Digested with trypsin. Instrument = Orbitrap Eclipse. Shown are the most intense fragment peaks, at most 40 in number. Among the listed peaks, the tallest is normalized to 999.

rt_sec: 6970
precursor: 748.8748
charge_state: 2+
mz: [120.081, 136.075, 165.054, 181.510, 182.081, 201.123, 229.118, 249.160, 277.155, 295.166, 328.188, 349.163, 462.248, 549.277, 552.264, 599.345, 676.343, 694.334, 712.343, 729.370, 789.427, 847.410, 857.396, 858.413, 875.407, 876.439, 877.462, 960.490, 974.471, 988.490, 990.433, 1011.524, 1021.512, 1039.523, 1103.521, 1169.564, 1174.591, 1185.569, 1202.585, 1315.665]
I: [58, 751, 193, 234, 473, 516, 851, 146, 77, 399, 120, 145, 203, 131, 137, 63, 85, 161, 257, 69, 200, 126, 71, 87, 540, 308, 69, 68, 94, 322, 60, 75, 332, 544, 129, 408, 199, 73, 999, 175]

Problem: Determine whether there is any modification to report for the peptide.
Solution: No reportable modification.

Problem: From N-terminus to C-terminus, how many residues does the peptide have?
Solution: A total of 12 residues.

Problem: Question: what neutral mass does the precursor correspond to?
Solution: 1495.735 Da = 2 × (m/z − 1.00728).

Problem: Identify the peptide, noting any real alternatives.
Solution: DLVPNHLSYYLY - 99%

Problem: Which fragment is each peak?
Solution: 182.081 = y1 | 295.166 = y2 | 1169.564 = y9 | 229.118 = b2 | 328.188 = b3 | 676.343 = b6 | 789.427 = b7 | 1039.523 = b9 | 1202.585 = b10 | 1315.665 = b11 | 277.155 = y2-H2O | 1021.512 = b9-H2O | 1185.569 = b10-NH3 | 201.123 = a2 | 1011.524 = a9 | 1174.591 = a10 | 349.163 = int PNH | 462.248 = int PNHL | 549.277 = int PNHLS | 712.343 = int PNHLSY | 136.075 = immonium Y

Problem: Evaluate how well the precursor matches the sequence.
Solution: Theoretical m/z = 748.8746, thus error = +0.2 ppm.